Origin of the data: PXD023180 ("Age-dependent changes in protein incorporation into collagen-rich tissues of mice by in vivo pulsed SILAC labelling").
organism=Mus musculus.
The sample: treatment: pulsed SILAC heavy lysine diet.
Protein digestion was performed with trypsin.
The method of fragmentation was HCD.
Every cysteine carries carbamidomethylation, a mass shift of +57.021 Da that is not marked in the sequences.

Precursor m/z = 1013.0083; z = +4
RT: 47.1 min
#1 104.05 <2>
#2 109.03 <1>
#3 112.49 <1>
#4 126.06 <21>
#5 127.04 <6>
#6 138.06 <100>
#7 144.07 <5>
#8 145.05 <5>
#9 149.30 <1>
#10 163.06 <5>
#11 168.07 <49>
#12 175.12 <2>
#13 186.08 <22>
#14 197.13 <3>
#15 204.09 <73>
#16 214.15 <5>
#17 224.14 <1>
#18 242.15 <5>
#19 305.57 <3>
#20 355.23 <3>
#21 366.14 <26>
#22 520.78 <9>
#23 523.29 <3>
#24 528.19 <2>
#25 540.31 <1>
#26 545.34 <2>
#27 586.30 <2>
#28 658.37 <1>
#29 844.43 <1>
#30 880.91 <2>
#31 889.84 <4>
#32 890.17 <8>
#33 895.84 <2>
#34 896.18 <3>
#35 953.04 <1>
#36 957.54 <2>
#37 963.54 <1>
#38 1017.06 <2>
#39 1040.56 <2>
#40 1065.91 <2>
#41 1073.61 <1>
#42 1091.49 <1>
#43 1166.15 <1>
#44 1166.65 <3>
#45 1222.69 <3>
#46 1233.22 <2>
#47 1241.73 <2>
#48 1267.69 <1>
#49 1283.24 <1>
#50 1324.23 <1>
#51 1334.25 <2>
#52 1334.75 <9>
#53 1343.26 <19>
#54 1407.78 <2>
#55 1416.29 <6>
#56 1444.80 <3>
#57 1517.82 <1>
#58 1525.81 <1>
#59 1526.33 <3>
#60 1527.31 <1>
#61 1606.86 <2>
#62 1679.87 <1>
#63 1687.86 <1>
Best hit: QLINALQIN[Glycan:HexNAc3Hex5Fuc1]NTAVGHALVLPARR picked at isotope +1 90%
Modifications: an N-glycan of composition HexNAc3Hex5Fuc1 on N9
Calculated mass: 4046.9894 Da
Bond coverage: 5 of 22
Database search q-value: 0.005
From protein: Collagen alpha-3(VI) chain (Col6a3, E9PWQ3)
Position in protein: 2547-2569
Order not shown by the fragments: Q1-L2, N4-A5, L6-V13, G14-R22
Fragment matches:
ion	m/z
oxonium HexNAc fragment	138.06
oxonium HexNAc fragment	144.07
oxonium HexNAc-2H2O	168.07
y1	175.12
oxonium HexNAc-H2O	186.08
oxonium HexNAc	204.09
a2	214.15
b2-H2O	224.14
b2	242.15
b3	355.23
oxonium HexHexNAc	366.14
b5-NH3	523.29
oxonium Hex2HexNAc	528.19
b5	540.31
y10++	545.34
Y1+++	895.84
Y1+++ isotope	896.18
Y0++	1241.73
Y1++	1343.26
Y1+Fuc++	1416.29
Y2++	1444.80
Y2+Fuc++	1517.82
Y3++	1525.81
Y4++	1606.86